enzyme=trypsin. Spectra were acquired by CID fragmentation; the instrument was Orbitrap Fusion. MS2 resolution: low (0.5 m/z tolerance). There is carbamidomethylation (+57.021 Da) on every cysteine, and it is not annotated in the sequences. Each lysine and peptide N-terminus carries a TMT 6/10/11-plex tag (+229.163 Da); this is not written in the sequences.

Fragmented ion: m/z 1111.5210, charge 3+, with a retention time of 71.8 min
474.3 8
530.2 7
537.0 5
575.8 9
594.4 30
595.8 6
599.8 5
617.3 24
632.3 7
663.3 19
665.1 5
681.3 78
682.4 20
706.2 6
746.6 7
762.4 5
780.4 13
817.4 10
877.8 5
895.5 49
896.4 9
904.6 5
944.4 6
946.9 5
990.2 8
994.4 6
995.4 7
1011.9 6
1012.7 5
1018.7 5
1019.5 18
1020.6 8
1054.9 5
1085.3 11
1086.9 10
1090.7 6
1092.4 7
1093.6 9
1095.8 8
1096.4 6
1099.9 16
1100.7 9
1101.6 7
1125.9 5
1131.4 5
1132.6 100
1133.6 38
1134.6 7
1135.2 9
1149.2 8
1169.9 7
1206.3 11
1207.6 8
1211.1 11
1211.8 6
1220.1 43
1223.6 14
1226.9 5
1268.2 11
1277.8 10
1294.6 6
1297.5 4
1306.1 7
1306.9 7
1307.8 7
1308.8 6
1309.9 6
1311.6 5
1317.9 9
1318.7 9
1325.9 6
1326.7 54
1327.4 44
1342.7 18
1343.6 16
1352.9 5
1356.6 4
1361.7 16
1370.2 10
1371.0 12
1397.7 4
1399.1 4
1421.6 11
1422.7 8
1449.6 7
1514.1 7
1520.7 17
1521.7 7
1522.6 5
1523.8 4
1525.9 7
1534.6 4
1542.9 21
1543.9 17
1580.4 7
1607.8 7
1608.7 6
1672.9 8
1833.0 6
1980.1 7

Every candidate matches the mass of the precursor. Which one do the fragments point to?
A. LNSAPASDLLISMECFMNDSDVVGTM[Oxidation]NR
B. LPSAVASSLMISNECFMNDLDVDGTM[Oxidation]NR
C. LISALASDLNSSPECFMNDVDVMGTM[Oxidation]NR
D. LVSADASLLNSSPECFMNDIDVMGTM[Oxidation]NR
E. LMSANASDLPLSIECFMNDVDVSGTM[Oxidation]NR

(E)
Matched b and y ions by option: 7 for A, 6 for B, 4 for C, 5 for D and 17 for E.

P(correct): 99%
Marked peaks: {"474.3": "b2", "594.4": "y5", "632.3": "b4", "663.3": "y6-H2O", "681.3": "y6", "682.4": "y6 iso1", "746.6": "b5", "762.4": "y7-H2O", "780.4": "y7", "817.4": "b6", "895.5": "y8", "896.4": "y8 iso1", "904.6": "b7", "990.2": "b16(2+)", "994.4": "y9", "1019.5": "b8", "1020.6": "b8 iso1", "1132.6": "b9", "1133.6": "b9 iso1", "1206.3": "y21-H2O(2+)", "1220.1": "b20(2+)", "1223.6": "y11", "1268.2": "b21-H2O(2+)", "1317.9": "b22-H2O(2+)", "1326.7": "b22(2+)", "1342.7": "b11", "1343.6": "b11 iso1", "1370.2": "b23(2+)", "1525.9": "b13-NH3", "1542.9": "b13", "1543.9": "b13 iso1"}